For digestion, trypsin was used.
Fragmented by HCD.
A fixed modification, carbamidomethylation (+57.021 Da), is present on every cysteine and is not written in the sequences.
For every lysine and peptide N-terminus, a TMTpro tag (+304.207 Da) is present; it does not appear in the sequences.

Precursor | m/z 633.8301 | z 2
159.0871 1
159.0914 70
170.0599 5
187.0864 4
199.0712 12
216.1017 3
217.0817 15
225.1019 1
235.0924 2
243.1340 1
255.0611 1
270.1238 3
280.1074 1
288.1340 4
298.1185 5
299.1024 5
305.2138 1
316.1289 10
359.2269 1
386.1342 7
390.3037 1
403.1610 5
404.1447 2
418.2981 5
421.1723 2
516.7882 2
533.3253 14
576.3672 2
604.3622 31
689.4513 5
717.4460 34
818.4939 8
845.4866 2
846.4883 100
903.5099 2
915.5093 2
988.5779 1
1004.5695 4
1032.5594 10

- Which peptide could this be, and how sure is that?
  LDALEWES (0.99)

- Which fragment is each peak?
  imm W 159.09
y2-H2O 217.08
y2 235.09
internal LE 243.13
internal EW-CO 288.13
internal EW-H2O 298.12
intact tag 305.21
internal EW 316.13
a1 390.30
y3-H2O 403.16
b1 418.30
y3 421.17
b2 533.33
a3 576.37
b3 604.36
a4 689.45
b4 717.45
a5 818.49
b5 846.49
a6 1004.57
b6 1032.56